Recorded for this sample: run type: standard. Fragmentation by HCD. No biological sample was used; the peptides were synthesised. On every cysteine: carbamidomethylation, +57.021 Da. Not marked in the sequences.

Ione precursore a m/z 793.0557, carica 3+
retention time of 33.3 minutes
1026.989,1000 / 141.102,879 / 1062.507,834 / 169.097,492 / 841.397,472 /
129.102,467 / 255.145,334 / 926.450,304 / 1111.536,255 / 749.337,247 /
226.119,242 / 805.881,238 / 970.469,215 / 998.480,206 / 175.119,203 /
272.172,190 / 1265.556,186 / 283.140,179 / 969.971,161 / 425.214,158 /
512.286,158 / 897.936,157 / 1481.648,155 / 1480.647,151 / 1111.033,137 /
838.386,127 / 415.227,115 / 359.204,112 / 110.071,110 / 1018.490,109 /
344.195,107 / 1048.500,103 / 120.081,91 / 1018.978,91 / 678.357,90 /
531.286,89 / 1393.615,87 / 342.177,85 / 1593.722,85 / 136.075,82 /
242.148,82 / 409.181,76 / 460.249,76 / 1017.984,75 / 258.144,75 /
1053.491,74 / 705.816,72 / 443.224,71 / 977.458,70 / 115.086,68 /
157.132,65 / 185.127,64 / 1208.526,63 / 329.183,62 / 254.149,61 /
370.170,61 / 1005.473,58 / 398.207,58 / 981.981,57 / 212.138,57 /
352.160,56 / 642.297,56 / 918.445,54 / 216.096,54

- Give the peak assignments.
  1026.989: y20++
141.102: internal PA-CO
1062.507: y21++
169.097: internal PA
841.397: y15++
129.102: a2
255.145: y2-NH3
926.450: y17++
1111.536: y22++ isotope
749.337: y13++
226.119: internal PAG
805.881: y14++
970.469: y18++ isotope
998.480: y19++
175.119: y1
272.172: y2
1265.556: y11-NH3
283.140: internal PAGG
969.971: y18++
897.936: y16++
1481.648: y13-NH3 isotope
1480.647: y13-NH3
1111.033: y22++
838.386: y7
359.204: y3
1018.490: y20-H2O++ isotope
1048.500: y9-NH3
120.081: F immonium
678.357: y6
531.286: y5
1393.615: y12-NH3
342.177: y3-NH3
1593.722: y14-NH3
242.148: internal GLA
460.249: y4
1017.984: y20-H2O++
258.144: internal SGL
1053.491: b22++
705.816: y12++
443.224: y4-NH3
977.458: y8-NH3
157.132: internal LA-CO
185.127: internal LA
1208.526: y10-NH3
329.183: internal LSQ
254.149: b3
370.170: internal PAGGS
216.096: internal SQ

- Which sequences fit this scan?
  GVPAGGSGLALSQGCARCFATSPR - 99%

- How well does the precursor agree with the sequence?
  With a calculated m/z of 793.0548, the error comes to +1.1 ppm.